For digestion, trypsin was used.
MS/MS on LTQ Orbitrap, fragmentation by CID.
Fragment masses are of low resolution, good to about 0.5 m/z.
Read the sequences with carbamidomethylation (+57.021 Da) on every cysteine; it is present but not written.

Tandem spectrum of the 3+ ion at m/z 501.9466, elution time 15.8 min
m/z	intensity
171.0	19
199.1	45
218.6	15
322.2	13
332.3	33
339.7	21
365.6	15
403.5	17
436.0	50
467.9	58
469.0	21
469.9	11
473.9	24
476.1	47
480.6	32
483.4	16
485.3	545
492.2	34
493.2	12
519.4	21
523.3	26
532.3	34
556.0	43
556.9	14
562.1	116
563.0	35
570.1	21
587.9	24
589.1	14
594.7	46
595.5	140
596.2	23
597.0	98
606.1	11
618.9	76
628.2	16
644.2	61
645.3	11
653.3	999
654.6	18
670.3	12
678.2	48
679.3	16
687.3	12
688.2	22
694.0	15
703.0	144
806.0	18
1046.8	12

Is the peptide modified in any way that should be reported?
No, nothing to report.

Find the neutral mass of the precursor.
By the relation M = (m/z − 1.00728) × 3, M is 1502.818 Da.

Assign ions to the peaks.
{"y6": 678.2, "y6++": 339.7, "y8++": 467.9, "y9++": 532.3, "y10++": 597.0, "y11++": 653.3, "y11+++": 436.0, "y12++": 703.0, "b2": 199.1, "y9-H2O++": 523.3, "y10-H2O++": 587.9, "y6 iso1": 679.3}

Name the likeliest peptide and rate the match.
VVLEEKKPMMTAK
Assignment confidence: secure

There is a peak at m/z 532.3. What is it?
Identity of m/z 532.3: y9++ - the last 9 residues (EKKPMMTAK), charge 2+.

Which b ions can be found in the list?
b2.